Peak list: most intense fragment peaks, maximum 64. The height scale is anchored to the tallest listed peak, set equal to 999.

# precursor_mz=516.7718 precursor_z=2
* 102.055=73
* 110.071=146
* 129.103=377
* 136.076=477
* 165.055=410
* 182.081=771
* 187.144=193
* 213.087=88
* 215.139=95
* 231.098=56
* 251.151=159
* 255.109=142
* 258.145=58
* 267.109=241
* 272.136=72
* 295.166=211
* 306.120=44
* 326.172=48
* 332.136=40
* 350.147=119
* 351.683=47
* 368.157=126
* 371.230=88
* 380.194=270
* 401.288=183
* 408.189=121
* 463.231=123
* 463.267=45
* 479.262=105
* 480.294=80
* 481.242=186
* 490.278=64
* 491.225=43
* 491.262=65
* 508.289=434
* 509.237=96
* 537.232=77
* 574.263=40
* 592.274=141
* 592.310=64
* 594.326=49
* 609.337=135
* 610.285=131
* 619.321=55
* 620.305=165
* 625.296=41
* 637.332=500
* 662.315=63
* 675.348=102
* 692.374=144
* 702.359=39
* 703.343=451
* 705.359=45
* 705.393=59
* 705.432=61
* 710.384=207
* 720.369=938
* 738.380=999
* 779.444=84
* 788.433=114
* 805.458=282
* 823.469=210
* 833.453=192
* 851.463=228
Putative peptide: KEIHETLY (confidence 99%)
Formula: C47H73N11O15 | Theoretical neutral mass: 1031.5288 Da | Precursor mass error: +0.3 ppm | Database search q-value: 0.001
Annotation: y1 +Y = 182.081 | y2 +L = 295.166 | y5 +HET = 662.315 | b2 +KE = 258.145 | b3 +I = 371.230 | b4 +H = 508.289 | b5 +E = 637.332 | b6 +T = 738.380 | b7 +L = 851.463 | b4-H2O = 490.278 | b4-NH3 = 491.262 | b5-H2O = 619.321 | b5-NH3 = 620.305 | b6-H2O = 720.369 | b7-H2O = 833.453 | a4 = 480.294 | a5 = 609.337 | a6 = 710.384 | a7 = 823.469 | TL-CO internal = 187.144 | ET-H2O internal = 213.087 | TL internal = 215.139 | ET internal = 231.098 | IH internal = 251.151 | HE internal = 267.109 | HET-H2O internal = 350.147 | HET internal = 368.157 | EIH internal = 380.194 | IHET internal = 481.242 | EIHE internal = 509.237 | Imm-E = 102.055 | Imm-H = 110.071 | Imm-Y = 136.076

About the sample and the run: Sample organism: Caenorhabditis elegans. Sample conditions: strain: syp-4::ha(ie29); gfp::cosa-1(meIs8); genotype: HA-tagged SYP-4, GFP-tagged COSA-1; material: meiotic nuclei from germline; time: young adult (48 hours after L1); medium: peptone-enriched nematode growth medium with E. coli OP50; treatment: bait: anti-HA antibody (SYP-4::HA); extract: anti-HA immunoprecipitation, in-gel digestion. Digestion protease: chymotrypsin.